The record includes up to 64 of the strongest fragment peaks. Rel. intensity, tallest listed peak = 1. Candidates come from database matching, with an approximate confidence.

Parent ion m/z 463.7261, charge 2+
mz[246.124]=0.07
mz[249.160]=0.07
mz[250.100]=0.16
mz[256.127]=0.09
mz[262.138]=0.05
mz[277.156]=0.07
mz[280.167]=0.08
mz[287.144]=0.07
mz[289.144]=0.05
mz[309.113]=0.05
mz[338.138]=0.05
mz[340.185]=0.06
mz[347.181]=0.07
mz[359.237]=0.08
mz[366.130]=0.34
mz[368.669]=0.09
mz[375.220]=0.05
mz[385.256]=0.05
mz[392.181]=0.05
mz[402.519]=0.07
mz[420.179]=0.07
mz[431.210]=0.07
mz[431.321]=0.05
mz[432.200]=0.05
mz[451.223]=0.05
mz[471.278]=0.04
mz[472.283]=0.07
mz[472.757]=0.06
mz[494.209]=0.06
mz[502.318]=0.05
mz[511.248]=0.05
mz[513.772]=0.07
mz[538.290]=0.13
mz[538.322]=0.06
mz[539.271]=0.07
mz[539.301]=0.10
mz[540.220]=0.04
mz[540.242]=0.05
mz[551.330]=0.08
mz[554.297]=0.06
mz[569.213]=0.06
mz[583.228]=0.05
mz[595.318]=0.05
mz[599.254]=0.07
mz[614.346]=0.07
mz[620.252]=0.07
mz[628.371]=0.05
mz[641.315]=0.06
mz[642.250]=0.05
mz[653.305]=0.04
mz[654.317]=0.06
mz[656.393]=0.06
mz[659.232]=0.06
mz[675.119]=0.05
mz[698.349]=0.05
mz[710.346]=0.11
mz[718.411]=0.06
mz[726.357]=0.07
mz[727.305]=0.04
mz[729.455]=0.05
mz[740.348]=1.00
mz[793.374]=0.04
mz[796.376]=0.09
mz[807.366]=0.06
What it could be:
#1 SVSDYLDK (99%)
Cleavages seen: 5 of 7 | From protein: Alpha/beta hydrolase family protein (CCNA_01943, A0A0H3C8L2) | Protein positions: 202-209 | Taxon: Caulobacter vibrioides | Neutral mass: 925.438 Da | Residues the ladder does not order: S1-V2, D7-K8
Fragment matches: 740.35 -> y6, 366.13 -> int. SDY, 538.29 -> y4, 256.13 -> b3-18, 375.22 -> y3, 262.14 -> y2, 392.18 -> int. DYL, 653.31 -> y5

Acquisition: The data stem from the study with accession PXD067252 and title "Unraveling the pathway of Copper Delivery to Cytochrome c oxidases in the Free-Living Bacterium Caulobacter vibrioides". Organism of origin: Caulobacter vibrioides NA1000. Recorded for this sample: strain: NA1000; material: whole cells. enzyme=trypsin. Spectrometer: timsTOF Pro.